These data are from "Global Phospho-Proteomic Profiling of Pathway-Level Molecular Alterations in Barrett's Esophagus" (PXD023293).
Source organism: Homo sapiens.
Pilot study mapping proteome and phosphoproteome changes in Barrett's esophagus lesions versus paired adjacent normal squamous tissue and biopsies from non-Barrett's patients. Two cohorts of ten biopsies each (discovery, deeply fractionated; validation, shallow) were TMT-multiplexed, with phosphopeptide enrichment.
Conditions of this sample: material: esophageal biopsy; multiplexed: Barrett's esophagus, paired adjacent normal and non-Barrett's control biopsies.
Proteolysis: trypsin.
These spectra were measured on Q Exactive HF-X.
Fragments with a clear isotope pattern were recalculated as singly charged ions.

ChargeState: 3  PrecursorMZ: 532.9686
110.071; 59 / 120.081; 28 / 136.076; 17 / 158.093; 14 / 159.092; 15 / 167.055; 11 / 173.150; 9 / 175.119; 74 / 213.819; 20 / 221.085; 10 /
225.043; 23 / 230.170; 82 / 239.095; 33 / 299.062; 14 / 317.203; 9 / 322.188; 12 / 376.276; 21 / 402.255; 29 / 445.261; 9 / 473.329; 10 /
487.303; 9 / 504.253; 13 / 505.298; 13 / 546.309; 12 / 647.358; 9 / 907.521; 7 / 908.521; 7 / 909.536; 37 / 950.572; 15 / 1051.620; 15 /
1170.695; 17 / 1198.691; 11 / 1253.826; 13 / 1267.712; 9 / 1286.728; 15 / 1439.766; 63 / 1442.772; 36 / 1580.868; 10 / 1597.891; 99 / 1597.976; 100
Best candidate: (tmt)-K(tmt)SFETFSHR - near certain, 98%
Mods: a TMT 6/10/11-plex tag on the N-terminus and a TMT 6/10/11-plex tag on K1; Theoretical neutral mass: 1595.8826 Da; Explained intensity: 35%; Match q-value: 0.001; Source protein: Aldehyde dehydrogenase, dimeric NADP-preferring (ALDH3A1, P30838); Location: 417-425; Species: Homo sapiens; Observed mass: 1595.884 Da; Order not shown by the fragments: K1-E4, S7-H8
What each peak is:
175.119  y(1)
950.572  b(4)
1051.620  b(5)
1198.691  b(6)
158.093  y(1)-17
402.255  b(3)-18^2
1267.712  b(7)-18
1170.695  a(6)
110.071  imm(H)
120.081  imm(F)
230.170  tag ion